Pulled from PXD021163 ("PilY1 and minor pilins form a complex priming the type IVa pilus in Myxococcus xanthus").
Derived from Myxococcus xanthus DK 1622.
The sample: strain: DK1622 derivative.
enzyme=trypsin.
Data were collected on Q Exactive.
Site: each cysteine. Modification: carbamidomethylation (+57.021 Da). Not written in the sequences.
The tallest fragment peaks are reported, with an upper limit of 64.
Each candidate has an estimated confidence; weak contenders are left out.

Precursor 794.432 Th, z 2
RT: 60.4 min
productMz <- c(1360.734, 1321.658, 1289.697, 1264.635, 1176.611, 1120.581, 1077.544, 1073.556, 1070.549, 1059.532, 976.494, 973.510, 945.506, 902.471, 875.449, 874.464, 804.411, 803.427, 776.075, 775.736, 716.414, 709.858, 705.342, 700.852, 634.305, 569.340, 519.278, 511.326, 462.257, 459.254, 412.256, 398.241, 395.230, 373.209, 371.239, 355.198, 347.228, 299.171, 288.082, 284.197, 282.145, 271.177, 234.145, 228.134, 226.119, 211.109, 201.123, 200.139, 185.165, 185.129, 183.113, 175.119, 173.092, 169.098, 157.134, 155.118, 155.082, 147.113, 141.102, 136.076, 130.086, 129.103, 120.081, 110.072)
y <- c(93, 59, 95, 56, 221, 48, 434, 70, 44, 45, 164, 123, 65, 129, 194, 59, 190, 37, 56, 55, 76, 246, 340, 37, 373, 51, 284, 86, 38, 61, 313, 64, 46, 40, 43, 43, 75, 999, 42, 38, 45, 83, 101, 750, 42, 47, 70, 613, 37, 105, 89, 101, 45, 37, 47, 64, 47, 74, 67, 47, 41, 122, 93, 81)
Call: NIALVTTAVAN[+0.9840]GDLSK
Posterior probability: 0.99
Molecular formula: C68H118N18O25; Explained intensity: 76%; Bonds covered: 14 of 15; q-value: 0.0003; Protein: histidine kinase (MXAN_6735, Q1CXM1)
Identified fragments:
129.103: y1-H2O
130.086: y1-NH3
147.113: y1
155.082: internal-TA-H2O
157.134: internal-IA-CO
173.092: internal-TA
183.113: internal-VT-H2O
185.129: internal-IA
200.139: a2
201.123: internal-VT
211.109: b2-NH3
228.134: b2
234.145: y2
271.177: a3
282.145: b3-NH3
284.197: internal-ALV
288.082: internal-N[+0.9840]GD
299.171: b3
347.228: y3
373.209: internal-VTTA
395.230: b4-NH3
412.256: b4
462.257: y4
511.326: b5
519.278: y5
634.305: y6
705.342: y7
804.411: y8
875.449: y9
976.494: y10
1059.532: y11-H2O
1077.544: y11
1176.611: y12
1289.697: y13
1360.734: y14